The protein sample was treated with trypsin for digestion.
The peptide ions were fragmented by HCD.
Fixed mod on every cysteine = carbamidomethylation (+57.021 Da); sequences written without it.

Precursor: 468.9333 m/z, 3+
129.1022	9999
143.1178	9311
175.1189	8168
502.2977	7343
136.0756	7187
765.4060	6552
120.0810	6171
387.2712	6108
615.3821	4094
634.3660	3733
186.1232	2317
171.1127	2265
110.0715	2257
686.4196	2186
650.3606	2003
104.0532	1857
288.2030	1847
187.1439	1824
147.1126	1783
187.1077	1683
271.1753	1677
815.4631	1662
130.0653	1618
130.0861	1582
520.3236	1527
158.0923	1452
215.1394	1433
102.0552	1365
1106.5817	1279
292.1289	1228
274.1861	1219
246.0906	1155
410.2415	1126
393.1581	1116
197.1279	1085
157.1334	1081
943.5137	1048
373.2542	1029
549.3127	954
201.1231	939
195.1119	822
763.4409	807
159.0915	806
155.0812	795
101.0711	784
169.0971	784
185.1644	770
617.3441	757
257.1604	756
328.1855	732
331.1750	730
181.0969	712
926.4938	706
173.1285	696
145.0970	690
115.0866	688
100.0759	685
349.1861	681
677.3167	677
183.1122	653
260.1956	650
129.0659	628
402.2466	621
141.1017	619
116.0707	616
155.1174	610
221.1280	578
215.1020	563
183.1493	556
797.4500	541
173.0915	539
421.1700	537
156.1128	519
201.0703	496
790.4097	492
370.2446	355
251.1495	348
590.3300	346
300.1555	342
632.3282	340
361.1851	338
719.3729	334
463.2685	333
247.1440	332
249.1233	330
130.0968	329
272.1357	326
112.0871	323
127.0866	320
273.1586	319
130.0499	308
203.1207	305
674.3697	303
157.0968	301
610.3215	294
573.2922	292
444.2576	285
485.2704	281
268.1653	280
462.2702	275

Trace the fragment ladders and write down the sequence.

The precursor sits at m/z 468.9333 with charge 3+, so the neutral mass is 1403.778 Da.

y series from the C-terminal end, starting value H2O + H+ (19.018):
y1 175.1189: +156.1011 = R
y2 288.2030: +113.0841 = L/I
y3 387.2712: +99.0682 = V
y4 502.2977: +115.0265 = D
y5 615.3821: +113.0844 = L/I
y6 686.4196: +71.0375 = A
y7 815.4631: +129.0435 = E
y8 943.5137: +128.0506 = Q
y9 1106.5817: +163.0680 = Y
The whole peptide (MH+) lies 298.20 above the last y ion, matching an unread stretch

b ladder, read from the N-terminal end, beginning with a proton (1.007):
b2 171.1127: +170.1054 = maybe A + V, or G + L/I; order not shown
b4 462.2702: +291.1575 = maybe K + Y; order not shown
b5 590.3300: +128.0598 = Q
b6 719.3729: +129.0429 = E
b7 790.4097: +71.0368 = A

From b 171.1127, y 1106.5817 and the neutral mass: 128.10 = K

These steps get as far as [170.1054]KYQEALDVLR, leaving the gaps open. I and L are not distinguished.

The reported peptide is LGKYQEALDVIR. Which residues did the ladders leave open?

LG accounts for the 170.1054 gap (calc. 170.106).
Calculated mass 1403.777 Da; observed 1403.778 Da.

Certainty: 99%
Annotation:
y1	175.1189
y2	288.2030
y3	387.2712
y4	502.2977
y5	615.3821
y6	686.4196
y7	815.4631
y8	943.5137
y9	1106.5817
b2	171.1127
b4	462.2702
b5	590.3300
b6	719.3729
b7	790.4097
y1-NH3	158.0923
y2-NH3	271.1753
y3-NH3	370.2446
y4-NH3	485.2704
y7-H2O	797.4500
y8-NH3	926.4938
b3-H2O++	141.1017
b4-H2O	444.2576
a2	143.1178
internal GK	186.1232
internal DV-CO	187.1077
internal DV	215.1020
internal YQ	292.1289
internal ALD	300.1555
internal LDV	328.1855
internal GKY	349.1861
internal YQE	421.1700
Q immonium	101.0711
E immonium	102.0552
R-NH3 immonium	112.0871
Y immonium	136.0756